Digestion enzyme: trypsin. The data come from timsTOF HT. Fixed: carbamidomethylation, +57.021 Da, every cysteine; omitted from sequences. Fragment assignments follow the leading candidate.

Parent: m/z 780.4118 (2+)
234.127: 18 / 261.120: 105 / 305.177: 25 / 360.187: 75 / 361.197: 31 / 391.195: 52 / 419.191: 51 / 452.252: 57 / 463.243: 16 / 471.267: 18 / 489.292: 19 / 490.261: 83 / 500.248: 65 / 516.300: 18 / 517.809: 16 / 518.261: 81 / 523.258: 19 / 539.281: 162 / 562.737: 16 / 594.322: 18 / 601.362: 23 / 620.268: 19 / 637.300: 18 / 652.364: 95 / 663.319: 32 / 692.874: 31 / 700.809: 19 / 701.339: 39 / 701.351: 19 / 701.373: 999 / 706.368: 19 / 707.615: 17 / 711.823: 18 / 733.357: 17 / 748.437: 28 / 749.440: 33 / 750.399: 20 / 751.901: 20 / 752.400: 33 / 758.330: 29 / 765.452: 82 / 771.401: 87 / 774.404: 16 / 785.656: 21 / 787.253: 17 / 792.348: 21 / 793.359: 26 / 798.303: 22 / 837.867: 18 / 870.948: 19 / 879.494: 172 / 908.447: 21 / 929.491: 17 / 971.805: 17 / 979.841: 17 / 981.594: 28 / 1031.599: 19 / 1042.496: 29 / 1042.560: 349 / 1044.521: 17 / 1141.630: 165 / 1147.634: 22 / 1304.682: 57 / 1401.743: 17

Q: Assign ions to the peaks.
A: 305.18: y3, 452.25: y4, 539.28: y5, 652.36: y6, 765.45: y7, 879.49: y8, 1042.56: y9, 1141.63: y10, 1304.68: y11, 1401.74: y12, 701.37: y12++, 751.90: y13++, 419.19: b4, 518.26: b5, 908.45: b8, 748.44: y7-NH3, 692.87: y12-NH3++, 500.25: b5-H2O, 663.32: b6-H2O, 391.20: a4, 771.40: p-H2O++, 523.26: int PYVY, 637.30: int PYVYN, 752.40: y13++ isotope

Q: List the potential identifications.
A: GTPYVYNLLSFASK
How sure: 99%